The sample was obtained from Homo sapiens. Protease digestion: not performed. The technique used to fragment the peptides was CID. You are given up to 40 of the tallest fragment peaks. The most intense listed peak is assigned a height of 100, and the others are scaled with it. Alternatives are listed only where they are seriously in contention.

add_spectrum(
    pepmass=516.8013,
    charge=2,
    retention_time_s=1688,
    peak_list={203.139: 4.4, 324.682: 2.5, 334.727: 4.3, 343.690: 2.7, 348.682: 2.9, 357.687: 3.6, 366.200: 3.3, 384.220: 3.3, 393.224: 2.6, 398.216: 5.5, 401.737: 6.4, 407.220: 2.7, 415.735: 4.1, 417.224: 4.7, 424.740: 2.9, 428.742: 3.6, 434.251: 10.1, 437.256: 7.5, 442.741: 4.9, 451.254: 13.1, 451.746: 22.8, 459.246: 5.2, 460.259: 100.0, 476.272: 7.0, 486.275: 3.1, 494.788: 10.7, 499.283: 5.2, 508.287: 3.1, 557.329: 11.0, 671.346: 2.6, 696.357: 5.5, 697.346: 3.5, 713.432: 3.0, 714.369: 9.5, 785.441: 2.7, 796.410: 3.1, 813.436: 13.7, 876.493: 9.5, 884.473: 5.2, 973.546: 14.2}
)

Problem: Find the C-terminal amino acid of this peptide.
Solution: Leucine or isoleucine (L/I)

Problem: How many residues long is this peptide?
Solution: 9 residues.

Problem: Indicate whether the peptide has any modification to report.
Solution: No, there is none to report.

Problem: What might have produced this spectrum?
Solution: RPFRVSSAL
ID confidence: 90%
Could also be: RYRPGTVAL (5%)

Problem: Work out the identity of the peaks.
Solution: 813.436 = b7-17 | 451.254 = b8(2+) | 557.329 = b4 | 876.493 = y8 | 476.272 = y5 | 884.473 = b8-17 | 442.741 = b8-17(2+) | 203.139 = y2 | 415.735 = b7(2+) | 508.287 = parent-17(2+) | 407.220 = b7-17(2+)